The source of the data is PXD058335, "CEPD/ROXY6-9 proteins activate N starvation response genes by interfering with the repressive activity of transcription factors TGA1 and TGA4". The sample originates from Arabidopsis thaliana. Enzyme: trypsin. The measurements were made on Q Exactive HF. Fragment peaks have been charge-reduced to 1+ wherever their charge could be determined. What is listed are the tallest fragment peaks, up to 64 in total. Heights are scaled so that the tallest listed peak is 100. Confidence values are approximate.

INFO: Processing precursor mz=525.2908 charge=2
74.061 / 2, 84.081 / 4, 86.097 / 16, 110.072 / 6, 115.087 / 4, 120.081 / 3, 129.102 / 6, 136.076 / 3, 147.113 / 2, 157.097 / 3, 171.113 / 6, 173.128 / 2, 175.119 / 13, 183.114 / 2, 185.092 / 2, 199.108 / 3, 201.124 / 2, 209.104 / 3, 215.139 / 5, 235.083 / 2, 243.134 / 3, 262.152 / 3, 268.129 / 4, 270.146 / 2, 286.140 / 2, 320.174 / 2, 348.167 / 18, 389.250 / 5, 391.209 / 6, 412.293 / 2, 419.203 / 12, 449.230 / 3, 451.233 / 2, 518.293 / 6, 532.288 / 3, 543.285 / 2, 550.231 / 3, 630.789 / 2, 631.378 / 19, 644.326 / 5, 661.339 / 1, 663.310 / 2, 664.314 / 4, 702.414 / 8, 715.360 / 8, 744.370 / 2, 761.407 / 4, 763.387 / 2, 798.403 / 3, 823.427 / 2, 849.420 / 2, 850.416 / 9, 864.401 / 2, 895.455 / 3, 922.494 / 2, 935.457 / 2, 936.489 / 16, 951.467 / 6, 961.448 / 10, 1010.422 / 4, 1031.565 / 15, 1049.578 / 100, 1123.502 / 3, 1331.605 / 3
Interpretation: ID(-18.01)HALETIR
P(correct): 90%
Mods: dehydration on D2; Formula: C46H76N14O14; Calculated mass: 1048.5665 Da; Explained intensity: 59%; Cleavages seen: 6 of 8; Stretches of unproven order: D2-H3, T7-I8
Peaks accounted for:
74.061 / 2 "T immonium", 84.081 / 4 "?", 86.097 / 16 "L/I immonium", 110.072 / 6 "H immonium", 115.087 / 4 "?", 120.081 / 3 "?", 129.102 / 6 "?", 136.076 / 3 "?", 147.113 / 2 "?", 157.097 / 3 "?", 171.113 / 6 "?", 173.128 / 2 "?", 175.119 / 13 "y1", 183.114 / 2 "a2", 185.092 / 2 "?", 199.108 / 3 "?", 201.124 / 2 "?", 209.104 / 3 "?", 215.139 / 5 "?", 235.083 / 2 "?", 243.134 / 3 "?", 262.152 / 3 "?", 268.129 / 4 "?", 270.146 / 2 "?", 286.140 / 2 "?", 320.174 / 2 "a3", 348.167 / 18 "b3", 389.250 / 5 "y3", 391.209 / 6 "a4", 412.293 / 2 "?", 419.203 / 12 "b4", 449.230 / 3 "?", 451.233 / 2 "internal-HALE", 518.293 / 6 "y4", 532.288 / 3 "b5", 543.285 / 2 "?", 550.231 / 3 "?", 630.789 / 2 "?", 631.378 / 19 "y5", 644.326 / 5 "?", 661.339 / 1 "?", 663.310 / 2 "?", 664.314 / 4 "?", 702.414 / 8 "y6", 715.360 / 8 "?", 744.370 / 2 "b7-H2O", 761.407 / 4 "?", 763.387 / 2 "?", 798.403 / 3 "?", 823.427 / 2 "?", 849.420 / 2 "?", 850.416 / 9 "?", 864.401 / 2 "?", 895.455 / 3 "?", 922.494 / 2 "?", 935.457 / 2 "?", 936.489 / 16 "y8", 951.467 / 6 "?", 961.448 / 10 "?", 1010.422 / 4 "?", 1031.565 / 15 "?", 1049.578 / 100 "parent", 1123.502 / 3 "?", 1331.605 / 3 "?"